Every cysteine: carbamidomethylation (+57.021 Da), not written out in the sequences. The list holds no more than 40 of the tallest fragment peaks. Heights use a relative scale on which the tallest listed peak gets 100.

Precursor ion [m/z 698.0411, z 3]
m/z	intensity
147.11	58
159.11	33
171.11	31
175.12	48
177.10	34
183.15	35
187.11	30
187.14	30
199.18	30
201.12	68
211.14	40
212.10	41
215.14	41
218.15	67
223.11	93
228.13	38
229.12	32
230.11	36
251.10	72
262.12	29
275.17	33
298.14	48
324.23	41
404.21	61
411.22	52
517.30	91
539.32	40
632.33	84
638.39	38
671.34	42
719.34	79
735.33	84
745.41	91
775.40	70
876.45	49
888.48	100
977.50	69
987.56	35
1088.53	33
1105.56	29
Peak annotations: y1 +K (147.11); y2 +A (218.15); y4 +GE (404.21); y5 +I (517.30); y6 +D (632.33); y7 +I (745.41); y8 +M (876.45); y9 +T (977.50); y10 +Q (1105.56); b2 +SY (251.10); b7 (775.40); b8 +L (888.48); b9 +V (987.56); y2-NH3 (201.12); y10-NH3 (1088.53); a2 (223.11); internal IG (171.11); internal QT-H2O (212.10); internal VQ (228.13); internal ID (229.12); internal QT (230.11); internal PAE (298.14); internal PAEL (411.22)
Putative peptide: SYVKPAELVQTMIDIGEAK (confident, 99%)
Mods: none
Elemental formula: C93H154N22O30S
Theoretical neutral mass: 2091.0922 Da
Precursor mass error: +4.4 ppm
Explained intensity: 66%
Protein match: Formate/nitrite transporter (VSAL_I0796, B6EHI1)
Location: 2-20
Residues the ladder does not order: S1-Y2, V3-E7, G16-E17

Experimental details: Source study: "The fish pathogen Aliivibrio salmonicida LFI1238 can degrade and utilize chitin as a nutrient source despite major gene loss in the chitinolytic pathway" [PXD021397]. Sample origin: Aliivibrio salmonicida LFI1238. Cultures in minimal medium with 1% beta-chitin harvested at mid-exponential phase; supernatant, pellet and chitin-bound fractions; BugBuster lysis, TCA precipitation, short SDS-gel cleanup, in-gel trypsin digestion, C18 ZipTip; label-free LC-MS/MS on Q Exactive. Experimental condition: strain: LFI1238; medium: minimal medium with 1% beta-chitin as sole carbon source; time: mid-exponential phase. Enzyme: trypsin. The instrument in this experiment was Q Exactive; ions were fragmented by HCD.